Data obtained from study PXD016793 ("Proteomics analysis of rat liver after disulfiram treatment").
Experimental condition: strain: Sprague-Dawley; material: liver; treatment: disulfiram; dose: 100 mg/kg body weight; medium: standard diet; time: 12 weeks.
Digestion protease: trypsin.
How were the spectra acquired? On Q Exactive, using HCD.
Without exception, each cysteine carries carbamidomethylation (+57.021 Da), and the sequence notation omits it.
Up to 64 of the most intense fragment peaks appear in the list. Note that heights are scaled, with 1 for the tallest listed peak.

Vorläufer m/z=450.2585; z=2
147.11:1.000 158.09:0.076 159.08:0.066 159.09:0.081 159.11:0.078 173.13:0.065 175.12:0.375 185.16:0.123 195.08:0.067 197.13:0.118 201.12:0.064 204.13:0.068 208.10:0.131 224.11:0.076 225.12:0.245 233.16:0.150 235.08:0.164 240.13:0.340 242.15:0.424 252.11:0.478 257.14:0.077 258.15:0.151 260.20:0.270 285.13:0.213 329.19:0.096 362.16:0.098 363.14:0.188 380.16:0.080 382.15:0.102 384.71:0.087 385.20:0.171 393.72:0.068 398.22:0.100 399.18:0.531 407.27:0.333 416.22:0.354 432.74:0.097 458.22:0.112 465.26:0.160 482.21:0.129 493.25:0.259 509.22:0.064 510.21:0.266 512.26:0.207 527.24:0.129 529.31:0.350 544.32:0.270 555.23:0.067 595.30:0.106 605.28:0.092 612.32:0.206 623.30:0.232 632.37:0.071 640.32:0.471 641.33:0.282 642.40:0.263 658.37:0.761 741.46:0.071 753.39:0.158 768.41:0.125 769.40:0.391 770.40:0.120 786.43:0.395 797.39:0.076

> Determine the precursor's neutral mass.
898.502 Da, the result of (m/z minus 1.00728) times 2.

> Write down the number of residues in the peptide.
A total of 7 residues.

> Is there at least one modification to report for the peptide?
No modifications to list.

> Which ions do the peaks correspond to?
147.11: y1
260.20: y2
407.27: y3
544.32: y4
658.37: y5
786.43: y6
393.72: y6^2
242.15: b2
493.25: b4
640.32: b5
769.40: y6-NH3
385.20: y6-NH3^2
225.12: b2-NH3
623.30: b5-NH3
465.26: a4
612.32: a5
224.11: int. NH-CO
252.11: int. NH
257.14: int. HF-CO
285.13: int. HF
398.22: int. HFI
399.18: int. NHF
512.26: int. NHFI
527.24: int. QNHF

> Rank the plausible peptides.
LQNHFIK, 0.99

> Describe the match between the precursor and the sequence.
That is an error of 0.0 ppm, since the calculated m/z is 450.2585.

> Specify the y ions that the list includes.
y1, y2, y3, y4, y5 and y6.

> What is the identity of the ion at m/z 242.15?
Ion b2 is the peak at m/z 242.15: the first 2 residues (LQ), charge 1+.

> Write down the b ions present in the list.
b2, b4 and b5.